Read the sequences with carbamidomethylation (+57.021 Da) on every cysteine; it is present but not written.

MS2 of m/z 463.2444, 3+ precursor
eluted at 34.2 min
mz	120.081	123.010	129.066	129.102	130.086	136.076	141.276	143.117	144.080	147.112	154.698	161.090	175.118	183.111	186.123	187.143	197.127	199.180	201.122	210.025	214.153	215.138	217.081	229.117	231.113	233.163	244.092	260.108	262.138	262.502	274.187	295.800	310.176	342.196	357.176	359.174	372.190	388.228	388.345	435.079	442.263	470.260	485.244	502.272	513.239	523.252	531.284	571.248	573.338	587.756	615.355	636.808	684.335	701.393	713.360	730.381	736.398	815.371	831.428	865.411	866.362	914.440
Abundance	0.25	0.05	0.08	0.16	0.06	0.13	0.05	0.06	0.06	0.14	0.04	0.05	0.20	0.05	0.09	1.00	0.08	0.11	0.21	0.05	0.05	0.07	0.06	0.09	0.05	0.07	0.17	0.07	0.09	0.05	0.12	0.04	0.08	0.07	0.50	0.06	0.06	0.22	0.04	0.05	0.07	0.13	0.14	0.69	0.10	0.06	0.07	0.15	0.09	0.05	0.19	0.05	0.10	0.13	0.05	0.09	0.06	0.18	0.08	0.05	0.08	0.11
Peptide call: LDQISTDLNNVR
Assignment confidence: almost certain, 99%
PTMs: none
Molecular formula: C57H98N18O22
Precursor error: +0.8 ppm
Explained intensity: 36%
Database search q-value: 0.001
From protein: Oligomycin sensitivity conferral protein (atp-3, Q7JNG1)
Residues: 69-80
Organism: Caenorhabditis elegans
Order not fixed by the main ion series: L1-D2
Explained peaks:
  502.27 y4
  357.18 b3
  388.23 y3
  201.12 a2
  175.12 y1
  615.36 y5
  485.24 y4-NH3
  470.26 b4
  274.19 y2
  730.38 y6
  229.12 b2
  831.43 y7
  442.26 a4
  713.36 y6-NH3

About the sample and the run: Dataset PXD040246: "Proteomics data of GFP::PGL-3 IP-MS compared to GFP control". Derived from Caenorhabditis elegans. The sample: material: embryos; treatment: heat stress (26 °C); extract: GFP-Trap immunoprecipitation. The proteins were cleaved with trypsin. Fragmentation by HCD; spectra measured on Orbitrap Exploris 480.